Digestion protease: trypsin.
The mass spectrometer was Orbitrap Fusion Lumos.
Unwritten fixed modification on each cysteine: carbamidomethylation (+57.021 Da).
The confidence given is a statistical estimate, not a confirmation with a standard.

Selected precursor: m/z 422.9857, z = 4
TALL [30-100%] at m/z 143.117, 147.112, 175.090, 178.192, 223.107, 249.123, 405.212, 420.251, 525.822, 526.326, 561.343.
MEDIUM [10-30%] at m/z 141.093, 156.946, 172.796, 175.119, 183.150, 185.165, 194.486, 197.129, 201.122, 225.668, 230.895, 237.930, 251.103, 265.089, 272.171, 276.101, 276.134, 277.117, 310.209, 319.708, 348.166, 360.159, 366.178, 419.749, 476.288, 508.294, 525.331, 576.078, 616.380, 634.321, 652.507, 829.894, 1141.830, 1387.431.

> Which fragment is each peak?
175.090 a2
175.119 y1
272.171 y2
319.708 y5 2+
360.159 internal MDL
366.178 internal DLH
419.749 y7 2+
420.251 y11 3+
476.288 y8 2+
508.294 y4-NH3
525.331 y4
525.822 y9 2+
526.326 y9 2+ M+1
561.343 y10 2+

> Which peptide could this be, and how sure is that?
AMDLHAVLAELPRPR
Probability correct: 0.99

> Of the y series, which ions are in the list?
y1, y2, y4, y5, y7, y8, y9, y10 and y11.

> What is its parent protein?
Nuclear receptor-binding protein 2 (NRBP2, Q9NSY0), residues 338 to 352.

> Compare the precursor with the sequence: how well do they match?
Computed m/z 422.9871, giving -3.3 ppm error.